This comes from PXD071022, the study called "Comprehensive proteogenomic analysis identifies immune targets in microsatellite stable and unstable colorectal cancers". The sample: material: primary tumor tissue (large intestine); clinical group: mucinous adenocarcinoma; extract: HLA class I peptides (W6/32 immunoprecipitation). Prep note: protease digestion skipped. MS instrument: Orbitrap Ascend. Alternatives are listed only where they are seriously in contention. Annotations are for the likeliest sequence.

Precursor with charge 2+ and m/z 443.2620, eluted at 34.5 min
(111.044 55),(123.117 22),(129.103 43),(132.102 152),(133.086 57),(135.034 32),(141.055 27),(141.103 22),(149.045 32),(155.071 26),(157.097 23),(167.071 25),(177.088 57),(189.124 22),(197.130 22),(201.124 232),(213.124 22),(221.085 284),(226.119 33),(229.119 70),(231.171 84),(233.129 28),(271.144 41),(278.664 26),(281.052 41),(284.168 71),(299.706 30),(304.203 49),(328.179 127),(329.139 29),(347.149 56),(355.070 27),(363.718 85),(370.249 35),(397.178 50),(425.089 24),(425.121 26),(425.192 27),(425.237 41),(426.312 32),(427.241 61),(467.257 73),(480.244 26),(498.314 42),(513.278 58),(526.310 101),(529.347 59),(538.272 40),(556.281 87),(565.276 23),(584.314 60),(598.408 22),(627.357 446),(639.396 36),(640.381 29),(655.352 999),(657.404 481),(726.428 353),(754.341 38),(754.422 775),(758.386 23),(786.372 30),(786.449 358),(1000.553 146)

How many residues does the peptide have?
It contains 8 residues.

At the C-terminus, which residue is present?
L/I = leucine or isoleucine.

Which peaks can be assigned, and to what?
y(1) 132.102
y(2) 231.171
y(5) 529.347
y(6) 657.404
y(7) 786.449
b(2) 229.119
b(4) 513.278
b(5) 584.314
b(6) 655.352
b(6)(2+) 328.179
b(7) 754.422
y(6)-NH3 640.381
a(2) 201.124
a(6) 627.357
a(7) 726.428
internal QRAA 427.241

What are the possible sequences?
VEQRAAVI
Chance of being right: 0.99